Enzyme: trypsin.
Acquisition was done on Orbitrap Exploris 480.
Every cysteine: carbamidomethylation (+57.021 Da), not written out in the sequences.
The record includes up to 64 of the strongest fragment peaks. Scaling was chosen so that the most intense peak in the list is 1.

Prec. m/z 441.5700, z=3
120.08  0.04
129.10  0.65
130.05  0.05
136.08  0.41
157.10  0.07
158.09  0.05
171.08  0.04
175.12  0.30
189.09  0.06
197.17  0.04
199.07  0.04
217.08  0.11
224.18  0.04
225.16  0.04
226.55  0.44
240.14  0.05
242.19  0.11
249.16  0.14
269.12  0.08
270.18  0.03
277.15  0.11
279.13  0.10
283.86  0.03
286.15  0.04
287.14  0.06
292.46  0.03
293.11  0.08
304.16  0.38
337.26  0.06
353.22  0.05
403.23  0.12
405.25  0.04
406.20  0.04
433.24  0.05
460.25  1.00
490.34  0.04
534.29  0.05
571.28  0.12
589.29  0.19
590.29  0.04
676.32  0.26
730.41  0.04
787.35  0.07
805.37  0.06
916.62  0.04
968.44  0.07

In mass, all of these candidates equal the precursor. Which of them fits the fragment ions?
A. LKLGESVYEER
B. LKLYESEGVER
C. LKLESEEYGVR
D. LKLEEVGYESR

LKLYESEGVER, listed as B. b and y ion matches: 4 for A, 9 for B, 3 for C and 3 for D.

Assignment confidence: 0.99
Identified fragments:
ion	m/z
internal GV-CO	129.10
immonium Y	136.08
internal GV	157.10
y1-NH3	158.09
y1	175.12
internal ES-CO	189.09
internal ES-H2O	199.07
internal ES	217.08
b2-H2O	224.18
b2-NH3	225.16
b2	242.19
internal LY-CO	249.16
internal LY	277.15
y2-NH3	287.14
internal YE	293.11
y2	304.16
b3-H2O	337.26
y3	403.23
internal KLY	405.25
internal LYE	406.20
y4	460.25
y5-H2O	571.28
y5	589.29
y6	676.32
y7-H2O	787.35
y7	805.37
y8	968.44